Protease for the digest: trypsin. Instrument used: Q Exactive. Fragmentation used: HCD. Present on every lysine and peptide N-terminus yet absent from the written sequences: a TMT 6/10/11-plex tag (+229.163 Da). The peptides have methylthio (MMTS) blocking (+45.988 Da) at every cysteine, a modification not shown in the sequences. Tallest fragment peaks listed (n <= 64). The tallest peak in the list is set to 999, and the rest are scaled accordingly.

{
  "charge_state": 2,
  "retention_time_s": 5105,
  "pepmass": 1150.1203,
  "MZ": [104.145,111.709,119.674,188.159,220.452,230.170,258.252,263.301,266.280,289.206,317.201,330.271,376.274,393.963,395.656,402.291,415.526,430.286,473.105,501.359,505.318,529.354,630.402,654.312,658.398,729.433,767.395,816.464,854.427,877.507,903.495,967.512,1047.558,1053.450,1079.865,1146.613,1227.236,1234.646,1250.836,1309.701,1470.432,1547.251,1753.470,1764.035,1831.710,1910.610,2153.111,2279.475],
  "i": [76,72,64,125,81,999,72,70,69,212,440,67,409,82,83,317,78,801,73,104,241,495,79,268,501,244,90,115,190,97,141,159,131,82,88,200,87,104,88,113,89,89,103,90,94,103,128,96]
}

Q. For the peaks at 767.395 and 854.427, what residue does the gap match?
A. Measured gap 87.032 versus residue mass 87.032: a match to serine (S).

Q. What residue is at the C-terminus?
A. Residue: lysine (K).

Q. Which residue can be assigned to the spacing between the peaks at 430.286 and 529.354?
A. Taking the difference yields 99.068, in agreement with valine (V), residue mass 99.068.

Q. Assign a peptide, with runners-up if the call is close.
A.
* SLVEASSSGVSVLSLCEK, near certain, 99%

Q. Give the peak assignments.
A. cleaved tag = 230.170, b2 = 430.286, b4 = 658.398, b3 = 529.354, b1 = 317.201, y1 = 376.274, a2 = 402.291, y3 = 654.312, b5 = 729.433, y2 = 505.318, a1 = 289.206, b10 = 1146.613, y5 = 854.427, y6 = 967.512, b7 = 903.495, b9 = 1047.558, b6 = 816.464, y10 = 1309.701, a3 = 501.359, y4 = 767.395, a4 = 630.402

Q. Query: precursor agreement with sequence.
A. The expected m/z is 1150.1181, making the error +1.9 ppm.

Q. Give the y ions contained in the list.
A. y1, y2, y3, y4, y5, y6 and y10.

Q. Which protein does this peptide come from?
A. Proliferation-associated protein 2G4 (PA2G4, G1TDI0), residues 34 to 51.

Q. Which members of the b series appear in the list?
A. b1, b2, b3, b4, b5, b6, b7, b9 and b10.